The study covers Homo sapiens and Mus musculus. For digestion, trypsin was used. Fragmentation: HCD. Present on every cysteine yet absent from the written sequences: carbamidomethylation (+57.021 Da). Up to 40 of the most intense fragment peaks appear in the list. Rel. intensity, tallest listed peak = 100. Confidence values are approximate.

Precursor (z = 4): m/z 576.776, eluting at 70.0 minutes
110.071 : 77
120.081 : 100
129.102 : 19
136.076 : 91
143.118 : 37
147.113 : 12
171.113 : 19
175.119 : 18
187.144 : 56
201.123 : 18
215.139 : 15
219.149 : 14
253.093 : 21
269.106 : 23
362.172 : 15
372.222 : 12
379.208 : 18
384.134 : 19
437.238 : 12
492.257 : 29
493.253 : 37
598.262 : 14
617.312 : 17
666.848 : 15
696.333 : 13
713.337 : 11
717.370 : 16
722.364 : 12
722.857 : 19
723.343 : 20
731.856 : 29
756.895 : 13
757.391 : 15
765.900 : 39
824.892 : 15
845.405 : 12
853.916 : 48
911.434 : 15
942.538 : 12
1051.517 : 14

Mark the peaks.
imm H = 110.071 | imm F = 120.081 | imm Y = 136.076 | y_1 = 175.119 | a_2 = 187.144 | b_2 = 215.139 | internal-HD = 253.093 | internal-MH = 269.106 | y_3 = 379.208 | internal-MHD = 384.134 | y_4 = 493.253 | b_5 = 598.262 | y_11 2+ = 696.333 | y_6 = 713.337 | y_12-NH3 2+ = 723.343 | y_12 2+ = 731.856 | b_14 2+ = 824.892 | y_14-NH3 2+ = 845.405 | y_14 2+ = 853.916 | y_15 2+ = 911.434

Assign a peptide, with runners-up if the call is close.
TIMHDPFAMRPFFGYNFGR
Certainty: very high, 99%

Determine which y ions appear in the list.
y1, y3, y4, y6, y11, y12, y14 and y15.

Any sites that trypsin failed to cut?
Missed sites: 0.

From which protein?
Phosphoenolpyruvate carboxykinase [GTP], mitochondrial (Pck2, Q8BH04, Mus musculus), residues 492 to 510.

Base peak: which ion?
At m/z 120.081 the ion is imm F, which denotes the immonium ion of phenylalanine.